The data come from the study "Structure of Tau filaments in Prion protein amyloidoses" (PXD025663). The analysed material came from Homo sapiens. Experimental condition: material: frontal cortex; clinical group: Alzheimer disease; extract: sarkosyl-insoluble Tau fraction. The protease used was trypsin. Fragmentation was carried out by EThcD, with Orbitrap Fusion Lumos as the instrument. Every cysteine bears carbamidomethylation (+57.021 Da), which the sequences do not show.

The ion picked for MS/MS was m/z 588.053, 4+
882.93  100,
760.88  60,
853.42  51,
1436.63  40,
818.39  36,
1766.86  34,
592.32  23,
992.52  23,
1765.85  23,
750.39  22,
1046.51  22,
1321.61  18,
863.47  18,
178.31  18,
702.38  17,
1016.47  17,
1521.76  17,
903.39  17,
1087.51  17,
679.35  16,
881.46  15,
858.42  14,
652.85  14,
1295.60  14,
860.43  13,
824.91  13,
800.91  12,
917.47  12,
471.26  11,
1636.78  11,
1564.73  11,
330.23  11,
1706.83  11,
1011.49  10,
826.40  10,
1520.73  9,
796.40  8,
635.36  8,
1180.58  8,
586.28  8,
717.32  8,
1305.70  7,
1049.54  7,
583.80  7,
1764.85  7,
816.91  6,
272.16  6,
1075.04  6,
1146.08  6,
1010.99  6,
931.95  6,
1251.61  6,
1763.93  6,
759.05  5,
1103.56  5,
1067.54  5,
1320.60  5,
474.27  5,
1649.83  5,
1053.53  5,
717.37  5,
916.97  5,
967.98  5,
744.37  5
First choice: QATVGDINTERPGMLDFTGKAK
Assignment confidence: confident
Mods: none
Theoretical neutral mass: 2348.1794 Da
Intensity explained: 29%
Bonds covered: 11 of 21
Neutral mass: 2348.183 Da
Order not shown by the fragments: Q1-G5, N8-T9, R11-M14, T18-G19, A21-K22
What each peak is: 272.16 (internal ATV); 330.23 (z3); 474.27 (c5); 583.80 (precursor-17^4+); 635.36 (z6); 652.85 (z12^2+); 702.38 (c7); 717.37 (z13^2+); 744.37 (c14^2+); 750.39 (z7); 800.91 (c15^2+); 824.91 (z15^2+); 858.42 (c16^2+); 863.47 (z8); 881.46 (z16^2+); 917.47 (c9); 931.95 (c17^2+); 992.52 (y9-18); 1010.99 (c19^2+); 1011.49 (c19^2+ isotope); 1046.51 (c10); 1049.54 (y10-18); 1075.04 (c20^2+); 1305.70 (z12+1); 1649.83 (z15+1)